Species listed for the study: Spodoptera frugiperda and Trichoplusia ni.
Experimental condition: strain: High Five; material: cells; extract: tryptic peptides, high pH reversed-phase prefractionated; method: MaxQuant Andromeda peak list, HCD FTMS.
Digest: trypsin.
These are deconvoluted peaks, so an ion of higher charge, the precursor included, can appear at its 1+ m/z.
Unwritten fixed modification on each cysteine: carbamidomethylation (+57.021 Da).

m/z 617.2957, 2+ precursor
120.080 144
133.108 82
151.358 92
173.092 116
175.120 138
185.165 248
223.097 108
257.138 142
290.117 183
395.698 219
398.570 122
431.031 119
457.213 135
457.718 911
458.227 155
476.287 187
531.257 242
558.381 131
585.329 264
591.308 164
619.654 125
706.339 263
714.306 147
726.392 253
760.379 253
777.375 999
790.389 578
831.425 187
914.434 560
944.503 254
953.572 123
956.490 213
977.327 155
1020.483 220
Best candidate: TAFHADDSTLR
Estimated probability: 99%
PTMs: none
Formula: C52H80N16O19
Theoretical neutral mass: 1232.5786 Da
Error: -1.4 ppm
Matched intensity: 47%
Cleavages seen: 7 of 10
Neutral mass: 1232.577 Da
Ion assignments: 120.08 [immonium F], 173.09 [b2+], 175.12 [y1+], 457.21 [b4+], 457.72 [y8++], 476.29 [y4+], 531.26 [y9++], 591.31 [y5+], 706.34 [y6+], 777.38 [y7+], 914.43 [y8+]